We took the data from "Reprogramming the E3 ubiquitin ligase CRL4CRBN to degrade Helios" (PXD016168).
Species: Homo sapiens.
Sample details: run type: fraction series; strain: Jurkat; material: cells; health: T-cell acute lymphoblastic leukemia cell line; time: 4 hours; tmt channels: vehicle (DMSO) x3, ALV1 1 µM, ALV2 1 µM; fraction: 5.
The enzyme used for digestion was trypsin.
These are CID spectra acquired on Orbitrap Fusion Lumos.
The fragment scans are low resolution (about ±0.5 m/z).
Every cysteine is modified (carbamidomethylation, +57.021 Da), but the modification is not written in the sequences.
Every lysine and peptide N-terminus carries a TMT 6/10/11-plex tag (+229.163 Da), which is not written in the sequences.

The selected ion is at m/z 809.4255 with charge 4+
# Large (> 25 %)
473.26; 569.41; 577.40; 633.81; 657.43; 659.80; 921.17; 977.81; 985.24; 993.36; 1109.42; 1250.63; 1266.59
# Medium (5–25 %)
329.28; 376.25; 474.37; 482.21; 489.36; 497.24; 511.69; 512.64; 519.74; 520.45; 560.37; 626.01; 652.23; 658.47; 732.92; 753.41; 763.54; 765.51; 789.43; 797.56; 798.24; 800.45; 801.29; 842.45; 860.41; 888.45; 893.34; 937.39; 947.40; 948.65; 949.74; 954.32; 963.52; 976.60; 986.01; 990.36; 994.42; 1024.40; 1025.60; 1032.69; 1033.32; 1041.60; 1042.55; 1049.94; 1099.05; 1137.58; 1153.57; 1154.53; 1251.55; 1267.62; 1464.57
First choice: TEFTQGMILPTM[Oxidation]NGESVDPVGQPALK
Reliability: 85%
Not ruled out: other (15%)
Bonds covered: 13 of 25
Protein's organism: Homo sapiens
Observed mass: 3233.673 Da
Stretches of unproven order: T1-G6, P10-N13, G14-E15, S16-V17, P19-V20, G21-Q22
What each peak is:
y(4)++ 329.28
y(1) 376.25
y(2) 489.36
y(3) 560.37
b(8)++ 569.41
y(9)++ 577.40
y(4) 657.43
y(4) iso1 658.47
y(13)++ 763.54
y(6) 842.45
b(6) 893.34
b(15)++ 948.65
y(17)++ 993.36
b(7) 1024.40
b(17)-H2O++ 1032.69
b(17)++ 1041.60
y(18)++ 1049.94
b(18)++ 1099.05
b(8) 1137.58
y(9) 1153.57
y(9) iso1 1154.53
b(9) 1250.63
b(9) iso1 1251.55